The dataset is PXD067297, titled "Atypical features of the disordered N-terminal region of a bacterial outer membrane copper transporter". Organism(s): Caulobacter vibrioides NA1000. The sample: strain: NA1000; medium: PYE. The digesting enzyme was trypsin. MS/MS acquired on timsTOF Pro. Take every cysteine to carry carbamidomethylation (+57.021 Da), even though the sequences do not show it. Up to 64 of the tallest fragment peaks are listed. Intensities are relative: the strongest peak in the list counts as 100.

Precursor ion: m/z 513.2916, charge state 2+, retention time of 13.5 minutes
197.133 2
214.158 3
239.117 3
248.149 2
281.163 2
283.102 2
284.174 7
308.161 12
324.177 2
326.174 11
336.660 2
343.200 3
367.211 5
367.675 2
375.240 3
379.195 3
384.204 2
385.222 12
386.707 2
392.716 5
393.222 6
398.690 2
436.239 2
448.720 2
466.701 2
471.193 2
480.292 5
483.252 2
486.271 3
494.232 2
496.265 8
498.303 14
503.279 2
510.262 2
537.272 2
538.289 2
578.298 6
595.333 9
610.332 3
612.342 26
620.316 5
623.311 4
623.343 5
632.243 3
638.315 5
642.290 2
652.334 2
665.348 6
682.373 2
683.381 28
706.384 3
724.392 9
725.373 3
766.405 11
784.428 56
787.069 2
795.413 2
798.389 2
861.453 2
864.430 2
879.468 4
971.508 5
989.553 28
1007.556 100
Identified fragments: 284.174 is y2; 385.222 is y3; 498.303 is y4; 612.342 is y5; 683.381 is y6; 784.428 is y7; 392.716 is y7^2; 343.200 is b3; 879.468 is b8; 367.211 is y3-H2O; 480.292 is y4-H2O; 766.405 is y7-H2O; 384.204 is y7-NH3^2; 326.174 is b3-NH3; 510.262 is b5-H2O; 623.343 is b6-H2O; 724.392 is b7-H2O; 725.373 is b7-NH3; 861.453 is b8-H2O; 214.158 is a2
Putative peptide: QLTANLTHK [very high]
Modified residues: none; Molecular formula: C44H76N14O14; Calculated monoisotopic mass: 1024.5665 Da; Error: +2.0 ppm; Explained intensity: 44%; Cleavages seen: 7 of 8; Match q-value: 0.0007; Source protein: Ferrichrome-iron receptor (CCNA_01856, A0A0H3C999); Position in protein: 327-335